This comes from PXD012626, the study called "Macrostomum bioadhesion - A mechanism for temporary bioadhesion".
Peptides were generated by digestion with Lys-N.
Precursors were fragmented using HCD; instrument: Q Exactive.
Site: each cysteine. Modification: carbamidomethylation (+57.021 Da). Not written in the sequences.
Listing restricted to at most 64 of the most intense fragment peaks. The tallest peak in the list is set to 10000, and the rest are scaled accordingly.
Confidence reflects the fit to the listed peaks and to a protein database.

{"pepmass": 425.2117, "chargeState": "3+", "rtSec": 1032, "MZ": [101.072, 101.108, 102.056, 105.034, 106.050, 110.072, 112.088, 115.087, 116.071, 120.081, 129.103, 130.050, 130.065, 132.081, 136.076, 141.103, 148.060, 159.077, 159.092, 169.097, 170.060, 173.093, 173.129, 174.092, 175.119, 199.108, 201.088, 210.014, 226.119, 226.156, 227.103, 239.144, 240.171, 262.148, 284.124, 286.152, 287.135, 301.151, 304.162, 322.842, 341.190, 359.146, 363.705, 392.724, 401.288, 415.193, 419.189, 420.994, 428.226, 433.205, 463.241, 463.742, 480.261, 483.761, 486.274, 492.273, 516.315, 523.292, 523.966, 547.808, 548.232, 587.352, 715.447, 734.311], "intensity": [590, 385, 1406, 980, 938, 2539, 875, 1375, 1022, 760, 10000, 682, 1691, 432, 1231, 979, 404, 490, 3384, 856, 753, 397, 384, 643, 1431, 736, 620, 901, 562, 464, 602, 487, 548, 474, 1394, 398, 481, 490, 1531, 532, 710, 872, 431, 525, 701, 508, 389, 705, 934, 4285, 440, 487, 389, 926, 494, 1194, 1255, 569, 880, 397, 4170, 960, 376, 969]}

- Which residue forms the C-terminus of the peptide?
  Glutamate, written E.

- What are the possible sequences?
  KKPADWDERE (0.99)

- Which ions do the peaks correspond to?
  a1 (101.11); immonium E (102.06); immonium R-NH3 (112.09); b2²⁺ (129.10); y1-H2O (130.05); internal PA-CO (141.10); y1 (148.06); immonium W (159.09); internal PA (169.10); internal KP (226.16); b2-NH3 (240.17); b5-NH3²⁺ (262.15); internal PAD (284.12); y2-H2O (286.15); y2-NH3 (287.14); y2 (304.16); y5-NH3²⁺ (359.15); b6²⁺ (363.71); y3-H2O (415.19); y3 (433.21); b5-NH3 (523.29); y4 (548.23); y5 (734.31)